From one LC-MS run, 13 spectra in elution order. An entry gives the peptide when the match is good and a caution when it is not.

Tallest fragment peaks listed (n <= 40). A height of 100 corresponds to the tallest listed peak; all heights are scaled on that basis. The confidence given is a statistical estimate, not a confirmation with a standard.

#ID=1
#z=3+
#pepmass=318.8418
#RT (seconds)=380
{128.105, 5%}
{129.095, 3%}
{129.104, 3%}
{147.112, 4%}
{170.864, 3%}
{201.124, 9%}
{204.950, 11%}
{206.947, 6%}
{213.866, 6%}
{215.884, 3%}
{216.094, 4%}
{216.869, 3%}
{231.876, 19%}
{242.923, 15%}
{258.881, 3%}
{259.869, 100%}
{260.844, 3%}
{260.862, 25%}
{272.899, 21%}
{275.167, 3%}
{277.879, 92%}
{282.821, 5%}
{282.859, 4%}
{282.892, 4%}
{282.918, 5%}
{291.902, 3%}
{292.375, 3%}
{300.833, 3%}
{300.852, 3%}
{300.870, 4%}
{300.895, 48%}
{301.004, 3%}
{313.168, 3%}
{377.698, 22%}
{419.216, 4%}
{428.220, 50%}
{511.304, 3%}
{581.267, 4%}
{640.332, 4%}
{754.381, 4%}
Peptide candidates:
  VTNEHVQK (prob. 0.95)
Modified residues: none
Precursor neutral mass: 953.504 Da
Identified fragments:
147.112  y_1+
275.167  y_2+
511.304  y_4+
640.332  y_5+
754.381  y_6+
377.698  y_6++
428.220  y_7++
201.124  b_2+
581.267  b_5+
419.216  y_7-H2O++
313.168  precursor-NH3+++

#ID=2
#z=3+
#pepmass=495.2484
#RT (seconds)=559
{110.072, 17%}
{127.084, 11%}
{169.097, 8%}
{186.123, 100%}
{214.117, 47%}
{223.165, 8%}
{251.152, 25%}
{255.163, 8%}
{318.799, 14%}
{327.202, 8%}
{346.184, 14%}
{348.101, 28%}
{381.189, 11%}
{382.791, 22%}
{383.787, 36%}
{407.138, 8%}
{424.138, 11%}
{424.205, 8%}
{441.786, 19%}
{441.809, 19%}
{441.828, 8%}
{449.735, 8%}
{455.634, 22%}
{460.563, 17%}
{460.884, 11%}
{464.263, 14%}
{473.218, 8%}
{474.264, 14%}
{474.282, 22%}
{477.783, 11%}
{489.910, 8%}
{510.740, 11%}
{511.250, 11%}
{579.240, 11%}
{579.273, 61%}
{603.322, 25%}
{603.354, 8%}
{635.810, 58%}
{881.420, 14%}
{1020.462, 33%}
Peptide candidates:
  NVIHGSDSAENGRK (prob. 0.85)
  another sequence or form (prob. 0.15)
Modified residues: none
Precursor neutral mass: 1482.723 Da
Identified fragments:
474.282  y_4+
603.322  y_5+
1020.462  y_10+
510.740  y_10++
579.273  y_11++
635.810  y_12++
214.117  b_2+
327.202  b_3+
464.263  b_4+
881.420  b_9+
473.218  y_9-H2O++
186.123  a_2+
251.152  internal IH
110.072  Imm-H

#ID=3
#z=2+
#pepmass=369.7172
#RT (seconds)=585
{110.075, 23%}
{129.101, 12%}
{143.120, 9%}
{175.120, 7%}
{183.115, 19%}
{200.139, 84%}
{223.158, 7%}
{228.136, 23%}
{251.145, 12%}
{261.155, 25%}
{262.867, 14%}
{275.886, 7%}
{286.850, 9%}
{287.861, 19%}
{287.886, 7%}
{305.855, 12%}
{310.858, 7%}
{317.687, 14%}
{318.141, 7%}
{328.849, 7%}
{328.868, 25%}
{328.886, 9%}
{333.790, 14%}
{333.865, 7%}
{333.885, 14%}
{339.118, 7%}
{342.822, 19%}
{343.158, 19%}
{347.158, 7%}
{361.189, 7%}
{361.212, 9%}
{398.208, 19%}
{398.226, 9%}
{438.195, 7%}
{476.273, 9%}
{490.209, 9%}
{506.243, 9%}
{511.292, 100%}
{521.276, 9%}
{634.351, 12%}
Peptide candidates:
  NILHGGK (prob. 0.15)
  NIIHGGK (prob. 0.15)
  another sequence or form (prob. 0.70)
The I/L forms fit the peaks equally well.
Precursor neutral mass: 737.420 Da
Identified fragments for the first candidate:
261.155  y_3+
398.208  y_4+
511.292  y_5+
228.136  b_2+
129.101  y_1-H2O+
200.139  a_2+

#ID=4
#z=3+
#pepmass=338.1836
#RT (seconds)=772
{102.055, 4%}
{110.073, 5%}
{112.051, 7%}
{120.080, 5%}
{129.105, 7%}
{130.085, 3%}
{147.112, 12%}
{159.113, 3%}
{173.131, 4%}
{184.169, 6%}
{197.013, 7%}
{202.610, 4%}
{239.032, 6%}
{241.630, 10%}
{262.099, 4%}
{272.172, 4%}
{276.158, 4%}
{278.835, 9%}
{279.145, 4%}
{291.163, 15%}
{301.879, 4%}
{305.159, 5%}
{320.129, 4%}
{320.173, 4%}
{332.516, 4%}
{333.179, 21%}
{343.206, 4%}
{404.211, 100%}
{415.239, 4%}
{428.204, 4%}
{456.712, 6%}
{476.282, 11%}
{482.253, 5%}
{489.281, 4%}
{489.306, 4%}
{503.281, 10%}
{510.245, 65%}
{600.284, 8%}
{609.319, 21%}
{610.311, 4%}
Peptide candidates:
  AHGPFVAGEK (prob. 0.75)
  another sequence or form (prob. 0.25)
Precursor neutral mass: 1011.529 Da
Identified fragments:
147.112  y_1+
276.158  y_2+
333.179  y_3+
404.211  y_4+
202.610  y_4++
503.281  y_5+
510.245  b_5+
609.319  b_6+
305.159  b_6++
130.085  y_1-NH3+
102.055  Imm-E
110.073  Imm-H
120.080  Imm-F

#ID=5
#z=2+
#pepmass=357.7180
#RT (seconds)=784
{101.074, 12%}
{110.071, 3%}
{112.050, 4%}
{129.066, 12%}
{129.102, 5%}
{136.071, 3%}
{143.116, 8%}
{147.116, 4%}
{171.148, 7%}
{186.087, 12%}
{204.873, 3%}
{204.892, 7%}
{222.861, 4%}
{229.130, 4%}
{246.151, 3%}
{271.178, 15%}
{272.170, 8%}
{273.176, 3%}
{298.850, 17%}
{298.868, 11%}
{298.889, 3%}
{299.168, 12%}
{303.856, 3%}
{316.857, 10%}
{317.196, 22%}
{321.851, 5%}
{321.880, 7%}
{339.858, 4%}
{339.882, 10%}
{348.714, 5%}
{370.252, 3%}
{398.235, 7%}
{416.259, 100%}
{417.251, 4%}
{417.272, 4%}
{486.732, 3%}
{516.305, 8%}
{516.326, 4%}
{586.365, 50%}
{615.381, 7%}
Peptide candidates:
  GAGIVAAR (prob. 0.45)
  another sequence or form (prob. 0.55)
Precursor neutral mass: 713.421 Da
Identified fragments:
317.196  y_3+
416.259  y_4+
586.365  y_6+
129.066  b_2+
186.087  b_3+
299.168  b_4+
398.235  b_5+
229.130  y_2-NH3+
348.714  precursor-H2O++

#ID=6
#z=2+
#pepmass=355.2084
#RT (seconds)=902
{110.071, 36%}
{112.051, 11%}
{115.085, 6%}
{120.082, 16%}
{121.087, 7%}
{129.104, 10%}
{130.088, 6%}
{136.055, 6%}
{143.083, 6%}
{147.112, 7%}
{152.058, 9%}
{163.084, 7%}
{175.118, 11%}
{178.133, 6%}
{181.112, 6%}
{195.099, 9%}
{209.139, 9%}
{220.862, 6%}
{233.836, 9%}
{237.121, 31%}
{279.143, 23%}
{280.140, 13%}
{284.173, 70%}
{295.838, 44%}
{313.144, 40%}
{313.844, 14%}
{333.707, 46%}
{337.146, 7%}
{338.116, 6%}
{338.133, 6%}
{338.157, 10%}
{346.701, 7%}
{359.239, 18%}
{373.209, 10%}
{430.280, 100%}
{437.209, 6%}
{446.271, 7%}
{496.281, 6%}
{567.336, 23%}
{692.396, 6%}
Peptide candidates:
  AAHALAR (prob. 0.45)
  another sequence or form (prob. 0.55)
Precursor neutral mass: 708.402 Da
Identified fragments:
175.118  y_1+
359.239  y_3+
430.280  y_4+
567.336  y_5+
284.173  y_5++
143.083  b_2+
280.140  b_3+
115.085  a_2+
346.701  precursor-NH3++
110.071  Imm-H

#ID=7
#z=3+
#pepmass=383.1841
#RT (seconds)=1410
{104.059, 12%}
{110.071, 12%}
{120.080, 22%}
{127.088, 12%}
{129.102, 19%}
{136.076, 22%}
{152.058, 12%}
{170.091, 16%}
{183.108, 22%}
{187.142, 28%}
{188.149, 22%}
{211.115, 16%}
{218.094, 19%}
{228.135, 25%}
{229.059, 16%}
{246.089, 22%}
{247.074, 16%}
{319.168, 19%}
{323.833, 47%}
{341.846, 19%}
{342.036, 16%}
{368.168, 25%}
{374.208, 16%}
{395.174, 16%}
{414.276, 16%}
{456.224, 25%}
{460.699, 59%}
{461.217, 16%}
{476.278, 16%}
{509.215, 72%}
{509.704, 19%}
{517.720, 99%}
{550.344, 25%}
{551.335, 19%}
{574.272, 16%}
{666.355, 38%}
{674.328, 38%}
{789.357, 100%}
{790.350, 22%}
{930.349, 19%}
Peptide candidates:
  LNMDAFHGDK (prob. 0.85)
  another sequence or form (prob. 0.15)
Modified residues: none
Precursor neutral mass: 1146.530 Da
Identified fragments:
319.168  y_3+
456.224  y_4+
674.328  y_6+
789.357  y_7+
395.174  y_7++
460.699  y_8++
517.720  y_9++
228.135  b_2+
129.102  y_1-H2O+
509.215  y_9-NH3++
247.074  internal MD
110.071  Imm-H
120.080  Imm-F

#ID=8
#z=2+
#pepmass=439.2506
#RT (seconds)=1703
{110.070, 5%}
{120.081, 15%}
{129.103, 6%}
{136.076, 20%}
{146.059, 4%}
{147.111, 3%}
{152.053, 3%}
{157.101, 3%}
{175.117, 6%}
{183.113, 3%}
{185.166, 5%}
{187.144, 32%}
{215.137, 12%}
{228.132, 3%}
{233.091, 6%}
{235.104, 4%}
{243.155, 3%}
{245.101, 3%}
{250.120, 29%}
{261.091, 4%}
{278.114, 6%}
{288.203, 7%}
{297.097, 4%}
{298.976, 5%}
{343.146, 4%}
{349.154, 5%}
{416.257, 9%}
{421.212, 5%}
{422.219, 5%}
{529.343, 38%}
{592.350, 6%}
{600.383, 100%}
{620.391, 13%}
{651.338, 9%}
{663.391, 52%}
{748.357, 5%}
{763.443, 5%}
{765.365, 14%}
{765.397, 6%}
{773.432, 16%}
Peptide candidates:
  NYALQLR (prob. 0.95)
Modified residues: none
Precursor neutral mass: 876.487 Da
Identified fragments:
175.117  y_1+
288.203  y_2+
416.257  y_3+
529.343  y_4+
600.383  y_5+
763.443  y_6+
278.114  b_2+
349.154  b_3+
261.091  b_2-NH3+
250.120  a_2+
136.076  Imm-Y

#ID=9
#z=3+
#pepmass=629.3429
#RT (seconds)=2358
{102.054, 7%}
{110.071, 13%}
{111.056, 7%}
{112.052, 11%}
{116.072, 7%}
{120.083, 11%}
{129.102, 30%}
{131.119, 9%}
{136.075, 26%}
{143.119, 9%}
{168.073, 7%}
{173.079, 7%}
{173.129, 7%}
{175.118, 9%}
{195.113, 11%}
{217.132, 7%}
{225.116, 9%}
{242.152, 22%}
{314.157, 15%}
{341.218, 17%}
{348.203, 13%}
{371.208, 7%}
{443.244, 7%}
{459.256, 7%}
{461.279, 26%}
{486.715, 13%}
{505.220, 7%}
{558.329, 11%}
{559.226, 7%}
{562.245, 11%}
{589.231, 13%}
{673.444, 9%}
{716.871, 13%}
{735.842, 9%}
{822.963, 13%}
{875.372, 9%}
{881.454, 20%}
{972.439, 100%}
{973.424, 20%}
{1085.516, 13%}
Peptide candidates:
  IQVIPLHLPPGDTSNER (prob. 0.90)
Modified residues: none
Precursor neutral mass: 1885.007 Da
Identified fragments:
175.118  y_1+
875.372  y_8+
972.439  y_9+
486.715  y_9++
1085.516  y_10+
716.871  y_13++
242.152  b_2+
341.218  b_3+
348.203  internal PLH
102.054  Imm-E
110.071  Imm-H

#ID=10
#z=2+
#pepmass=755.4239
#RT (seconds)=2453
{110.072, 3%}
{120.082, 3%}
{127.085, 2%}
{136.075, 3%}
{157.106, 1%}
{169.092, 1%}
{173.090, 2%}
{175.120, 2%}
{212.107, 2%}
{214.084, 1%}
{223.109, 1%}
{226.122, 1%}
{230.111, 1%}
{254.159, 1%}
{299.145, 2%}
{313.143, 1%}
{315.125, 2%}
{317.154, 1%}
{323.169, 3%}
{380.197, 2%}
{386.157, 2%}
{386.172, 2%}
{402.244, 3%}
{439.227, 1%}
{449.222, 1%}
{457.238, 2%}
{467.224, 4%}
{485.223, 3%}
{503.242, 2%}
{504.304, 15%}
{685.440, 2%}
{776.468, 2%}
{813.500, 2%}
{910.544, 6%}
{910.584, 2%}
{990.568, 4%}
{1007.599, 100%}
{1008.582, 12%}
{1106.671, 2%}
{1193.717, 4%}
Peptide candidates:
  ATGSSVPPQGLLGLGR (prob. 0.99)
Modified residues: none
Precursor neutral mass: 1508.833 Da
Identified fragments:
175.120  y_1+
402.244  y_4+
685.440  y_7+
813.500  y_8+
910.544  y_9+
1007.599  y_10+
504.304  y_10++
1106.671  y_11+
1193.717  y_12+
173.090  b_2+
230.111  b_3+
503.242  b_6+
990.568  y_10-NH3+
212.107  b_3-H2O+
386.172  b_5-H2O+
323.169  internal PPQ

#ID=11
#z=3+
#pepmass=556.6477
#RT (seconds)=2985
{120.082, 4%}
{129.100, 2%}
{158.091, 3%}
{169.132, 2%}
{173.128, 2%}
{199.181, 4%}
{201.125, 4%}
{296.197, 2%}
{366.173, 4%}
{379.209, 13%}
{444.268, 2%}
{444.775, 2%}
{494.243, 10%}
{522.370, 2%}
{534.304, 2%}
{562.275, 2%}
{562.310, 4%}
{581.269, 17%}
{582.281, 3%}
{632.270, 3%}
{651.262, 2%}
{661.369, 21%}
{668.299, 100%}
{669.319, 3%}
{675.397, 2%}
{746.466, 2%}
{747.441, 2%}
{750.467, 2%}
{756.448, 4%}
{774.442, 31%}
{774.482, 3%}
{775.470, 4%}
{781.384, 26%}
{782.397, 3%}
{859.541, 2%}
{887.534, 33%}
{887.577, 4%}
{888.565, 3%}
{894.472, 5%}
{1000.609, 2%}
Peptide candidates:
  LDHPVVLLISSDGFR (prob. 0.98)
Modified residues: none
Precursor neutral mass: 1666.921 Da
Identified fragments:
379.209  y_3+
494.243  y_4+
581.269  y_5+
668.299  y_6+
781.384  y_7+
894.472  y_8+
366.173  b_3+
661.369  b_6+
774.442  b_7+
887.534  b_8+
444.268  b_8++
1000.609  b_9+
158.091  y_1-NH3+
651.262  y_6-NH3+
756.448  b_7-H2O+
201.125  a_2+
859.541  a_8+
296.197  internal PVV
120.082  Imm-F

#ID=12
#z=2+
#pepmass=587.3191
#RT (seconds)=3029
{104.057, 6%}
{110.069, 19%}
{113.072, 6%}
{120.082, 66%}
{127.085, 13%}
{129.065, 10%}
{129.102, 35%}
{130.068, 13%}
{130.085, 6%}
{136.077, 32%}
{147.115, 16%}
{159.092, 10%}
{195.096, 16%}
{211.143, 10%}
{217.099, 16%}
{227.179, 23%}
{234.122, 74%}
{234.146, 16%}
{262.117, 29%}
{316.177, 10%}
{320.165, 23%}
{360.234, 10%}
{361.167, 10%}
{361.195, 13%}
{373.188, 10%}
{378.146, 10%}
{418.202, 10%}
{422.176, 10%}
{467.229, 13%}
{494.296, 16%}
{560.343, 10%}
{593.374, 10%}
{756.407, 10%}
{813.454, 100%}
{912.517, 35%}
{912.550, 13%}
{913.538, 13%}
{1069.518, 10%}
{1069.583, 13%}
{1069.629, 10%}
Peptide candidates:
  NFVGYVFLSK (prob. 0.95)
Modified residues: none
Precursor neutral mass: 1172.624 Da
Identified fragments:
147.115  y_1+
234.146  y_2+
494.296  y_4+
593.374  y_5+
813.454  y_7+
912.517  y_8+
262.117  b_2+
418.202  b_4+
129.102  y_1-H2O+
130.085  y_1-NH3+
234.122  a_2+
467.229  internal FVGY
120.082  Imm-F
136.077  Imm-Y

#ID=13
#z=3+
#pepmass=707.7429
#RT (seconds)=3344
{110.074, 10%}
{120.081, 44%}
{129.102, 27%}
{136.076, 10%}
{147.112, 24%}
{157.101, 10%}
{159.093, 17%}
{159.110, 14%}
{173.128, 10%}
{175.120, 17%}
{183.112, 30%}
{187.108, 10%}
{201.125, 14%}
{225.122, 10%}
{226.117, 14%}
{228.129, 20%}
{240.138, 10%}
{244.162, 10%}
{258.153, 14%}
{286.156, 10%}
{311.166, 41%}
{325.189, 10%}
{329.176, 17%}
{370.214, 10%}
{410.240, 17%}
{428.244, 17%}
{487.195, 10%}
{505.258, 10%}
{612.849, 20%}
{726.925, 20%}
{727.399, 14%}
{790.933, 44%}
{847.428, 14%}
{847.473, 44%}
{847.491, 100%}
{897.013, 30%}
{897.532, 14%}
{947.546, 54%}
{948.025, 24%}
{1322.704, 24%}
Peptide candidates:
  AGVTVIQIDEAALREGLPLR (prob. 0.90)
Modified residues: none
Precursor neutral mass: 2120.207 Da
Identified fragments:
175.120  y_1+
612.849  y_11++
726.925  y_13++
790.933  y_14++
847.491  y_15++
897.013  y_16++
947.546  y_17++
228.129  b_3+
329.176  b_4+
428.244  b_5+
1322.704  y_12-NH3+
311.166  b_4-H2O+
410.240  b_5-H2O+

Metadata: Taxon: Cannabis sativa. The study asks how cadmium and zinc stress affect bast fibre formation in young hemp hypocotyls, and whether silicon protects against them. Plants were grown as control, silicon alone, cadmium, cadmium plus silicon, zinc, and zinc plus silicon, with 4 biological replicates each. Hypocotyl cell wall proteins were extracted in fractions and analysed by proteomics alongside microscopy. Sample details: material: hypocotyl; treatment: control. The proteins were cleaved with trypsin. MS instrument: TripleTOF 6600 | fragmentation: CID.